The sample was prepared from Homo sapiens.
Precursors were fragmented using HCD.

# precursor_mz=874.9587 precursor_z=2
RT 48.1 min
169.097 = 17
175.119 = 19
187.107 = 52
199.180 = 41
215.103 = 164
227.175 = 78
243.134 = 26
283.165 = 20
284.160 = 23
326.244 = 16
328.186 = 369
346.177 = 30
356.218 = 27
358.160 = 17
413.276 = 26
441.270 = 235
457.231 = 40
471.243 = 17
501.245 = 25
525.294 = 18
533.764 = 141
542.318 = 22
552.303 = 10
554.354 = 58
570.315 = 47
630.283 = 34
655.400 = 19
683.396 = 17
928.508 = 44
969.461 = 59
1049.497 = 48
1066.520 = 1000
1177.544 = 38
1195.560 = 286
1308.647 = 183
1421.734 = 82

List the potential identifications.
DVILLEPPLEEYYR
Reliability: 0.99

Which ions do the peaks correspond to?
175.119 (y1+), 187.107 (a2+), 199.180 (IL-CO internal), 215.103 (b2+), 227.175 (IL internal), 243.134 (LE internal), 326.244 (VIL internal), 328.186 (b3+), 356.218 (LLE internal), 413.276 (a4+), 441.270 (b4+), 501.245 (y3+), 533.764 (y8++), 554.354 (b5+), 630.283 (y4+), 655.400 (a6+), 683.396 (b6+), 969.461 (y7+), 1049.497 (y8-NH3+), 1066.520 (y8+), 1177.544 (y9-H2O+), 1195.560 (y9+), 1308.647 (y10+), 1421.734 (y11+)

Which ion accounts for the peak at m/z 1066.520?
The peak at m/z 1066.520 comes from y8+, that is, the last 8 residues (PPLEEYYR), charge 1+.

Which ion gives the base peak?
At m/z 1066.520: y8+, corresponding to the last 8 residues (PPLEEYYR), charge 1+.

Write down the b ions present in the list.
b2, b3, b4, b5 and b6.

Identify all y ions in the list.
y1, y3, y4, y7, y8, y9, y10 and y11.